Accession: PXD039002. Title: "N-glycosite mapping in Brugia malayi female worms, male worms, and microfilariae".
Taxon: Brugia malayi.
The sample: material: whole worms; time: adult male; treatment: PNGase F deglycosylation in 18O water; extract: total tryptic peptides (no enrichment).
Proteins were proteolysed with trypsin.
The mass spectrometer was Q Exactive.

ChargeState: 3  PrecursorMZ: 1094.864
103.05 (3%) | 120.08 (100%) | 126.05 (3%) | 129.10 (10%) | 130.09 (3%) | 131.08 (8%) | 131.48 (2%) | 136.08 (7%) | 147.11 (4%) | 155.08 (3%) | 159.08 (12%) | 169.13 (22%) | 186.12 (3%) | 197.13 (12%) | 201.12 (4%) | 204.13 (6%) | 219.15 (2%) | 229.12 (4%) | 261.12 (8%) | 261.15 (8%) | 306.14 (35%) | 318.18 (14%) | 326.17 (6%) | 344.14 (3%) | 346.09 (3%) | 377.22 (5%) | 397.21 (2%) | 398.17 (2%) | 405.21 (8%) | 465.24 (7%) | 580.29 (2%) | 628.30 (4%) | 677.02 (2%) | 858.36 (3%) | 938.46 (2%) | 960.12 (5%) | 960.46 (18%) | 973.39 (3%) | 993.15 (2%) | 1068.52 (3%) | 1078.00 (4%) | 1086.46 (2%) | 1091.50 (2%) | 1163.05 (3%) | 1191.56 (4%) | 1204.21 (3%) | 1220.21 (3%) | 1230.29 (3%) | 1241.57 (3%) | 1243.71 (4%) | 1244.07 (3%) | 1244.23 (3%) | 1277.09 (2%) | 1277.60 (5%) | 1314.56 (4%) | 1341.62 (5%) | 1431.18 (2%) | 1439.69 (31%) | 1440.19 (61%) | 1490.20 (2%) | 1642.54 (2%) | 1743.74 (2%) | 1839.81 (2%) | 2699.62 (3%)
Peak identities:
147.11,y1 +K
204.13,y2 +G
261.15,y3 +G
131.08,y3^2+
318.18,y4 +G
465.24,y5 +F
628.30,y6 +Y
858.36,y8 +DD
973.39,y9 +D
1086.46,y10 +I
1839.81,y17
1277.09,y25^2+
1341.62,y26^2+ +E
1439.69,y28^2+ +PV
993.15,y29^3+ +V
159.08,b2 +SA
306.14,b3 +F
405.21,b4 +V
129.10,y1-H2O
130.09,y1-NH3
186.12,y2-H2O
1431.18,y28-NH3^2+
377.22,a4
169.13,VP-CO internal
197.13,VP internal
201.12,VE-CO internal
229.12,VE internal
326.17,PVE internal
344.14,DID internal
346.09,DDD internal
397.21,PVEA internal
120.08,F immonium
136.08,Y immonium
1277.60,y25^2+ isotope
1440.19,y28^2+ isotope
Best hit: SAFVPVEATGGLGTRPAELDIDIDDDYFGGGK
Estimated confidence: 99%
Other contenders: nothing close
Calculated mass: 3281.5728 Da; Explained intensity: 80%; Bonds covered: 15 of 31; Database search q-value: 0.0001; Protein's organism: Brugia malayi; Order not fixed by the main ion series: S1-A2, P5-V6, A8-R15, P16-D22